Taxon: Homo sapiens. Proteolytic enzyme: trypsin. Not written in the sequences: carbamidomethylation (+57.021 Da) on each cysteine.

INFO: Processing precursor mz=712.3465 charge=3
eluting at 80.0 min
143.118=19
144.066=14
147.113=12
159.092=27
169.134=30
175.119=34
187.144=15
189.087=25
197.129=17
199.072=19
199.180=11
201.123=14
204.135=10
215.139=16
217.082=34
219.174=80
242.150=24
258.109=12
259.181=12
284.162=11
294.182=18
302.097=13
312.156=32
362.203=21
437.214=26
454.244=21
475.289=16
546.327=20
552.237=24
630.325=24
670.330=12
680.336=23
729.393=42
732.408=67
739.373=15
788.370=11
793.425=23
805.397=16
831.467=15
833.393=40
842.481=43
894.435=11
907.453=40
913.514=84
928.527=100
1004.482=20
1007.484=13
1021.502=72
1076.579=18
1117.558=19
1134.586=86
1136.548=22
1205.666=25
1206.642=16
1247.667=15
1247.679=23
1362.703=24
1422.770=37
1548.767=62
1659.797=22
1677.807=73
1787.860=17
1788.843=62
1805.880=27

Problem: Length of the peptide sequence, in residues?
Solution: The peptide has 18 residues.

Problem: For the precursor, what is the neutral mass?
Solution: The expression (m/z − 1.00728) × 3 evaluates to 2134.018 Da.

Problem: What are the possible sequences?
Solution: DTLQEAN(+0.98)DILNNLKDFDR
Estimated confidence: 0.95

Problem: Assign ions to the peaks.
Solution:
y9 1134.586
y14 1677.807
y8 1021.502
y13 1548.767
y15-NH3 1788.843
y7 907.453
y1 175.119
b2 217.082
b3-H2O 312.156
y15 1805.880
y3 437.214
a2 189.087
internal LQ 242.150
y4 552.237
y11 1362.703
y10 1247.679
y5 680.336
y6 793.425
y14-H2O 1659.797
y8-NH3 1004.482
y9-NH3 1117.558
b2-H2O 199.072
y15-H2O 1787.860
internal TL-H2O 197.129
internal TL 215.139
internal TL-CO 187.144
y12^2+ 739.373
internal AN(+0.98)D 302.097
internal QE 258.109
y15-H2O^2+ 894.435